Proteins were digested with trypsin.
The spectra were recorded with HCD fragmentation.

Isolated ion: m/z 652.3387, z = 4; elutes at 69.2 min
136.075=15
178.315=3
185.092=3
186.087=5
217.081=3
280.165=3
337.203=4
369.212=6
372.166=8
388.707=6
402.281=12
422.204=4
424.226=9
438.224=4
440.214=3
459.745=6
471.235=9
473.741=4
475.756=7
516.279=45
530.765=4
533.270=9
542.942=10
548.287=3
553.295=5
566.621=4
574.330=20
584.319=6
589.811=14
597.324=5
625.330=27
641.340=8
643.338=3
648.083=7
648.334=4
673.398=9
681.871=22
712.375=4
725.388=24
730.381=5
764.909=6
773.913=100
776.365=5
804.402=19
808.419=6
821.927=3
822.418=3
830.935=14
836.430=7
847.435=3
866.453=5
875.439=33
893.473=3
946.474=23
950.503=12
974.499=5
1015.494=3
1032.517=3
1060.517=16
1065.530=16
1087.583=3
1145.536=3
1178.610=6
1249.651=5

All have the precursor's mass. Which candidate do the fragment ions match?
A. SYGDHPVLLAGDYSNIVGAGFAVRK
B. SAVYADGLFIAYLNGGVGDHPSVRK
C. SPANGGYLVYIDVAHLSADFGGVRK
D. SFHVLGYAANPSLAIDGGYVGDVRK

D, namely SFHVLGYAANPSLAIDGGYVGDVRK.

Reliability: 0.99
Labelled peaks:
136.075  imm Y
185.092  internal-PS
186.087  internal-AN
337.203  y_6 2+
369.212  internal-PSLA
372.166  b_3
402.281  y_3
438.224  b_8 2+
471.235  b_4
473.741  b_9 2+
475.756  y_9 2+
516.279  y_15 3+
530.765  b_10 2+
533.270  y_10 2+
574.330  y_5
584.319  b_5
589.811  y_11 2+
597.324  internal-PSLAID
625.330  y_12 2+
641.340  b_6
648.083  prec-NH3 4+
648.334  prec-NH3 4+ M+1
673.398  y_6
681.871  y_13 2+
725.388  y_14 2+
764.909  y_15-H2O 2+
773.913  y_15 2+
804.402  b_7
821.927  y_16-H2O 2+
822.418  y_16-NH3 2+
830.935  y_16 2+
866.453  y_17 2+
875.439  b_8
946.474  b_9
950.503  y_9
974.499  y_19-H2O 2+
1032.517  a_10
1060.517  b_10
1065.530  y_10
1178.610  y_11
1249.651  y_12